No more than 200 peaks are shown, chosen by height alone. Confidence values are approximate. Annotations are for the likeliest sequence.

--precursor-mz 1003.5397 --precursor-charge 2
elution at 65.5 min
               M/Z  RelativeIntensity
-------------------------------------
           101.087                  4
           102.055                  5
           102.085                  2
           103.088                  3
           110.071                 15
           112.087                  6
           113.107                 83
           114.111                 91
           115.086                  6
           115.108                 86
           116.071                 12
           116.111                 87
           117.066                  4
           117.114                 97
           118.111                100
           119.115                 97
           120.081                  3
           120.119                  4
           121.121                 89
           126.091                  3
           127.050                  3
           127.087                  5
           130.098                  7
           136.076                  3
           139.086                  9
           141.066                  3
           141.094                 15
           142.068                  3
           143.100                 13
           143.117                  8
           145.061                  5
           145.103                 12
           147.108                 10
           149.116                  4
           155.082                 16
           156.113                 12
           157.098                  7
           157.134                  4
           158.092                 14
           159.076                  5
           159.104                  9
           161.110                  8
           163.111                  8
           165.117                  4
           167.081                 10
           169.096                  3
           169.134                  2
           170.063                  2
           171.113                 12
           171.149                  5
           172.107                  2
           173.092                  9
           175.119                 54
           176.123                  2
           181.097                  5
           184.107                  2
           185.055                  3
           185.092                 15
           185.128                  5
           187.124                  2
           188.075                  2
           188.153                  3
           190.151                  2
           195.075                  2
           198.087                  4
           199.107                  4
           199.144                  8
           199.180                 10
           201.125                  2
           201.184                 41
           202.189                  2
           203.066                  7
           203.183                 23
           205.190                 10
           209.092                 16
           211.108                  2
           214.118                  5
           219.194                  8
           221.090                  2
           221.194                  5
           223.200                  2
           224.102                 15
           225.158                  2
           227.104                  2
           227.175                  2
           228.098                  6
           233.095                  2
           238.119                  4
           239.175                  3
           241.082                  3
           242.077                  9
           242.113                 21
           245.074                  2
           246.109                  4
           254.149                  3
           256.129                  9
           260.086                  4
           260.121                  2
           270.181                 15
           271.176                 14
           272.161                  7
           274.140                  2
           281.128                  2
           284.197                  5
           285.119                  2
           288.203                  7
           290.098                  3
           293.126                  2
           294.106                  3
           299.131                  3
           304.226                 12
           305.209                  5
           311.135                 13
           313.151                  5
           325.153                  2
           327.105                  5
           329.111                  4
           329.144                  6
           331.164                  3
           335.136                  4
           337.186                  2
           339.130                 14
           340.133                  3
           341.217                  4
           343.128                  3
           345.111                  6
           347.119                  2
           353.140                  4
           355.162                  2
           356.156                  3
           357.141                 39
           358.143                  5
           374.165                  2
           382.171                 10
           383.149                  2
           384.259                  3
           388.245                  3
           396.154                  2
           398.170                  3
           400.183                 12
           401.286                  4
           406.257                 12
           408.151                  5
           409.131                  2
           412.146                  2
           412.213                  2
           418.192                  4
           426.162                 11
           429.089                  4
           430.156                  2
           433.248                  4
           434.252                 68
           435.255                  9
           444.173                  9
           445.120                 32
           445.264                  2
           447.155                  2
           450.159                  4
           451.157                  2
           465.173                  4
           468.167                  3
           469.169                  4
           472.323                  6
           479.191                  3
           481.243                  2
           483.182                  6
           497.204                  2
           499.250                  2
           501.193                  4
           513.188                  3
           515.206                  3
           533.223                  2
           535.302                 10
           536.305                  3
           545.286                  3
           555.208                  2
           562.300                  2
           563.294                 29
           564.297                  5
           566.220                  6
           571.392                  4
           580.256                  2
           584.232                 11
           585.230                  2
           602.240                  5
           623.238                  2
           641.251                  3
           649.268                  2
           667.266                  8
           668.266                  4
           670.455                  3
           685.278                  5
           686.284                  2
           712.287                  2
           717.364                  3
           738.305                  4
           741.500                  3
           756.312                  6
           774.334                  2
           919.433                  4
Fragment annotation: 175.12 y1 +R | 288.20 y2 +I | 401.29 y3 +L | 472.32 y4 +A | 571.39 y5 +V | 670.46 y6 +V | 741.50 y7 +A | 434.25 b1 +(itraq8)-E | 563.29 b2 +E | 717.36 b4 +PG | 919.43 b6 +SD | 158.09 y1-NH3 | 271.18 y2-NH3 | 384.26 y3-NH3 | 545.29 b2-H2O | 406.26 a1 | 535.30 a2 | 224.10 internal PGS-H2O | 228.10 internal SGT-H2O | 242.08 internal GSD-H2O | 242.11 internal PGS | 246.11 internal SGT | 254.15 internal TAV-H2O | 256.13 internal TTA-H2O | 260.09 internal GSD | 260.12 internal GTT | 270.18 internal AVV | 272.16 internal TAV | 274.14 internal TTA | 284.20 internal VAL | 290.10 internal SDS | 331.16 internal GTTA | 341.22 internal AVVA | 347.12 internal GSDS | 357.14 internal PGSD | 444.17 internal PGSDS | 501.19 internal PGSDSG | 102.06 imm E | 112.09 imm R-NH3 | 305.21 tag ion | 113.11 reporter ion | 114.11 reporter ion | 115.11 reporter ion | 116.11 reporter ion | 117.11 reporter ion | 118.11 reporter ion | 119.12 reporter ion | 120.12 reporter ion | 121.12 reporter ion | 176.12 y1 isotope | 358.14 internal PGSD isotope | 435.26 b1 isotope | 536.31 a2 isotope | 564.30 b2 isotope
Sequences that fit: {"(itraq8)-EEPGSDSGTTAVVALIR": "very high, 99%"}
Formula: C78[13C]7H144N23[15N]O31 | Calculated monoisotopic mass: 2005.0635 Da | Precursor error: +0.7 ppm | Intensity explained: 60% | Bonds covered: 11 of 16 | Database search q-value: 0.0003 | Observed mass: 2005.065 Da | Residues whose order the peaks leave open: P3-G4, S5-D6, S7-T10

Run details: Sample species: Rattus rattus. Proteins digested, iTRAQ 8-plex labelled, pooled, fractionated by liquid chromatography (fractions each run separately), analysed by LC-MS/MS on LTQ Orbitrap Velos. Enzyme used for proteolysis: trypsin. Instrument used: LTQ Orbitrap Velos. Fragmentation used: HCD.